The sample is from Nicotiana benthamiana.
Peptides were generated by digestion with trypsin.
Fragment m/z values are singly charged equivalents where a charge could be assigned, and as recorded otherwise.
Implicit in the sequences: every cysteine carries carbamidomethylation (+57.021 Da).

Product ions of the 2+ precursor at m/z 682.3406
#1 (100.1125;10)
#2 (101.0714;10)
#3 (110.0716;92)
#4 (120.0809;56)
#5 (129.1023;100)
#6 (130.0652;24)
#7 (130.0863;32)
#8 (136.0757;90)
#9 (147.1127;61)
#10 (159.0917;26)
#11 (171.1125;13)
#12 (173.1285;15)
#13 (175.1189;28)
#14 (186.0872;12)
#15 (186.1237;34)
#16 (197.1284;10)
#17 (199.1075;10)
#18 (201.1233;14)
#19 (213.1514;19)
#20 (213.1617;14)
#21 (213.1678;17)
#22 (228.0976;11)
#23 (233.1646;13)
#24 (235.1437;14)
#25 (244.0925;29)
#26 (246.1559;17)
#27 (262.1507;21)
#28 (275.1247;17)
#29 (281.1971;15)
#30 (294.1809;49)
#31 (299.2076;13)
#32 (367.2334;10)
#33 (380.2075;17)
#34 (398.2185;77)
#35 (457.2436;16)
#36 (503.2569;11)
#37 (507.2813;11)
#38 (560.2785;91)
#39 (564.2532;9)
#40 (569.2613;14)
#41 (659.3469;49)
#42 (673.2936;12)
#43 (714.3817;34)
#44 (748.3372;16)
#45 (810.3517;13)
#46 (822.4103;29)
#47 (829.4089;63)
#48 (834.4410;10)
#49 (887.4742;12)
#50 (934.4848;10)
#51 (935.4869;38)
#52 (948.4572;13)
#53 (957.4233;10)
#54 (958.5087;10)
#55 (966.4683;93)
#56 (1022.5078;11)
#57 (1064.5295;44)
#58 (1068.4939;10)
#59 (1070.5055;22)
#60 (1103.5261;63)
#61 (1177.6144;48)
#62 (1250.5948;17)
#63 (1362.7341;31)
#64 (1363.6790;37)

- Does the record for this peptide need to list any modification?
  Yes, the peptide has deamidation on N5.

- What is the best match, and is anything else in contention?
  IFHHN[Deamidated]GSLYFK (almost certain)

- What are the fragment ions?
  147.1127 = y(1)+, 294.1809 = y(2)+, 457.2436 = y(3)+, 714.3817 = y(6)+, 829.4089 = y(7)+, 966.4683 = y(8)+, 1103.5261 = y(9)+, 1250.5948 = y(10)+, 398.2185 = b(3)+, 1070.5055 = b(9)+, 129.1023 = y(1)-H2O+, 130.0863 = y(1)-NH3+, 948.4572 = y(8)-H2O+, 380.2075 = b(3)-H2O+, 233.1646 = a(2)+, 1363.6790 = parent+, 173.1285 = internal SL-CO, 201.1233 = internal SL, 275.1247 = internal HH, 110.0716 = Imm-H, 120.0809 = Imm-F, 136.0757 = Imm-Y

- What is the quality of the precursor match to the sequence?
  A theoretical m/z of 682.3433 puts the error at -4.0 ppm.

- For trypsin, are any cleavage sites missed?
  None were missed.

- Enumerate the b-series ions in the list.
  b3 and b9.